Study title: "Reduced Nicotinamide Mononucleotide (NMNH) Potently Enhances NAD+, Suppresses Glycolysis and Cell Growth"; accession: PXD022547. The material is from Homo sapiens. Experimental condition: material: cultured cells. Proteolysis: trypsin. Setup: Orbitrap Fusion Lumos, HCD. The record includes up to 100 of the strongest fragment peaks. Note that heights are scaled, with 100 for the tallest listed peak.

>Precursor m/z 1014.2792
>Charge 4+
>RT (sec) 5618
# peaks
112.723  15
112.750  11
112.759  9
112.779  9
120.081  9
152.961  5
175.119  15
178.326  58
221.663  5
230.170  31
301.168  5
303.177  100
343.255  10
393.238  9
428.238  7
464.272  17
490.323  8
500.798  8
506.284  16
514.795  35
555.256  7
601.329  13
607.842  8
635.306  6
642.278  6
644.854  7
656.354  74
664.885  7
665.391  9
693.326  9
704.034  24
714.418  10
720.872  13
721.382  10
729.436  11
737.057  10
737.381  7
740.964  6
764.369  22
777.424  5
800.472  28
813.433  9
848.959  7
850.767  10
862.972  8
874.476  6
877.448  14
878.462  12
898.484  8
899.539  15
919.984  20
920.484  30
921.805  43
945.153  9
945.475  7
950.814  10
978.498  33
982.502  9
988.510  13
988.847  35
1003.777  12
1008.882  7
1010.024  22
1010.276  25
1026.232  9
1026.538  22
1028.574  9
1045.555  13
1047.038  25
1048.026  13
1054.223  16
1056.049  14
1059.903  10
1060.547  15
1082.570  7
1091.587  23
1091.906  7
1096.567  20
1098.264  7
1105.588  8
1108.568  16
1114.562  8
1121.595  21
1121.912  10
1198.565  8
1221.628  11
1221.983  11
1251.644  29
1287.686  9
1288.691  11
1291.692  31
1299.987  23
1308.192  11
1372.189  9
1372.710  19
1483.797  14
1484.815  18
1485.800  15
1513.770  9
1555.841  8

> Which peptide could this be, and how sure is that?
* [TMT6plex]-YAHLSARPADEIAVDRDVPWGVDSLITLAFQDQR (0.99)

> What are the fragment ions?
[(303.177, "y2"), (656.354, "b10++"), (921.805, "b23+++"), (514.795, "b7++"), (988.847, "b25+++ isotope"), (978.498, "y8"), (1291.692, "y11"), (230.170, "intact tag"), (920.484, "b15++ isotope"), (1047.038, "b17-NH3++"), (1010.276, "precursor-NH3++++ isotope"), (704.034, "b17+++"), (1091.587, "y9"), (764.369, "y6"), (1010.024, "precursor-NH3++++"), (1096.567, "b18-NH3++"), (919.984, "b15++"), (464.272, "b2"), (506.284, "b7-NH3++"), (1108.568, "y19++"), (175.119, "y1"), (877.448, "y7"), (601.329, "b3"), (720.872, "b11++"), (988.510, "b25+++"), (737.057, "b18+++"), (1059.903, "b27+++"), (950.814, "b24+++"), (714.418, "b4"), (393.238, "b1"), (1513.770, "y27++"), (120.081, "immonium F"), (1372.189, "y24++"), (693.326, "y5"), (1028.574, "b7"), (555.256, "internal-PWGVD"), (777.424, "b12++"), (301.168, "b3++")]
Looks chimeric with: [TMT6plex]-LSDALAVEDDQVAPVPLNVVETSSSVR (3+), giving b5 729.436, b6 800.472, b7 899.539, y12 1287.686